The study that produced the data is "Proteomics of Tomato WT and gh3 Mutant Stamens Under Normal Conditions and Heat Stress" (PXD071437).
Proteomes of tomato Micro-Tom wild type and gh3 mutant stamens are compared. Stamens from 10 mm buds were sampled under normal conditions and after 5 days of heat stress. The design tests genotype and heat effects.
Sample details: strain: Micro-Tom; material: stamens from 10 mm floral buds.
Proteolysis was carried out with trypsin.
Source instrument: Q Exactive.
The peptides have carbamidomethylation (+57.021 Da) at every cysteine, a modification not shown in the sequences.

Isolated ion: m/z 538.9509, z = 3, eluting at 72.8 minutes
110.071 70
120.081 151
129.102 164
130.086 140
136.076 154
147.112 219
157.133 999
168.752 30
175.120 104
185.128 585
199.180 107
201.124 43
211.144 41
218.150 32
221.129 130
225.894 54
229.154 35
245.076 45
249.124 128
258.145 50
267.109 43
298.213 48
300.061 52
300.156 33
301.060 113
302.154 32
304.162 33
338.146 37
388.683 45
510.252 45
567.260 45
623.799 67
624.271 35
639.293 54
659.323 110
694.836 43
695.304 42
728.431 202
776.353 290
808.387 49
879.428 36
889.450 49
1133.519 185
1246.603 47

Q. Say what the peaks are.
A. y1 +K = 147.112 | y4 +AYE = 510.252 | y5 +E = 639.293 | y6 +H = 776.353 | y6++ = 388.683 | y7 +L = 889.450 | y9 +DE = 1133.519 | y9++ = 567.260 | y10 +L = 1246.603 | y10++ = 623.799 | y11++ +A = 659.323 | b2 +AL = 185.128 | b3 +I = 298.213 | y1-H2O = 129.102 | y1-NH3 = 130.086 | y2-H2O = 258.145 | a2 = 157.133 | int(DE) = 245.076 | int(HE) = 267.109 | int(ALD) = 300.156 | int(HEA) = 338.146 | imm(H) = 110.071 | imm(Y) = 136.076

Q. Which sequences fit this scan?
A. ALIALDELHEAYEK
Confidence: almost certain, 99%

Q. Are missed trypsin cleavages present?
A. None were missed.

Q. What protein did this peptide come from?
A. Uncharacterized protein (LOC101267980, A0A3Q7GEL0), residues 152 to 165.

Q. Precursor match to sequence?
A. The m/z should be 538.9506 in theory, so the error is +0.5 ppm.